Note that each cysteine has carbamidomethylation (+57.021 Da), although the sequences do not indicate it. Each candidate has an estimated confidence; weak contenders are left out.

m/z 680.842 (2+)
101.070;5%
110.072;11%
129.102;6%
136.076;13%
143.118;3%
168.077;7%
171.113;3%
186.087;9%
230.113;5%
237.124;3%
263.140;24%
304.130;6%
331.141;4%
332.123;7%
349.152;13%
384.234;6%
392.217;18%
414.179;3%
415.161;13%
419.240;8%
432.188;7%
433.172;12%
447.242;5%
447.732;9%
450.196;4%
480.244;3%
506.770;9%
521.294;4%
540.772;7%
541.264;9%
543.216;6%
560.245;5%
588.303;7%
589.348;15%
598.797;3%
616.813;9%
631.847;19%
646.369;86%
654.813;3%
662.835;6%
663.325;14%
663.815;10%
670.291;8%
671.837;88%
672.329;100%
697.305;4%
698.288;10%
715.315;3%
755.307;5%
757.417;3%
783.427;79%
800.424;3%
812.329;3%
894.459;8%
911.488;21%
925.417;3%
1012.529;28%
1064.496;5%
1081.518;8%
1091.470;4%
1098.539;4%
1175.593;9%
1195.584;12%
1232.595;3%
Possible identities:
  QGYTQHGGLRPF, 0.99
Mods: none
Elemental formula: C61H89N19O17
Matched intensity: 84%
Backbone bonds with an ion: 10 of 11
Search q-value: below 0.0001
Source protein: Proteasome subunit alpha type (SMACR_06967, A0A8S8ZLQ7)
Position in protein: 119-130
Organism: Sordaria macrospora
Precursor neutral mass: 1359.669 Da
Cleavage: one end was not made by the enzyme
Order taken from the database: G8-L9
Fragment annotation:
ion	m/z
a1	101.070
immonium H	110.072
immonium Y	136.076
GL-CO internal	143.118
b2-H2O	168.077
GL internal	171.113
b2	186.087
TQ internal	230.113
y2	263.140
b3-H2O	331.141
b3-NH3	332.123
b3	349.152
GGLR internal	384.234
y7++	392.217
y3	419.240
b4-H2O	432.188
b4-NH3	433.172
y8-NH3++	447.732
b4	450.196
y9++	506.770
b10-H2O++	540.772
b10-NH3++	541.264
b5-H2O	560.245
y10++	588.303
y5	589.348
y11++	616.813
y6	646.369
prec-H2O++	671.837
prec-NH3++	672.329
b6-H2O	697.305
b6-NH3	698.288
b6	715.315
b7-NH3	755.307
y7	783.427
b8-NH3	812.329
y8-NH3	894.459
y8	911.488
b9-NH3	925.417
y9	1012.529
b10-NH3	1081.518
b10	1098.539
y10	1175.593
b11	1195.584

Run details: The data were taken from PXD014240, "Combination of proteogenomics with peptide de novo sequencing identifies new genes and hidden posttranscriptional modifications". The sample derives from Sordaria macrospora. Recorded for this sample: strain: R19027 (wild type); genotype: wild type; genome: PRJNA391581; material: mycelium; time: 7 days; medium: BMM liquid medium; method: trypsin digestion, pH 8. The proteins underwent trypsin digestion.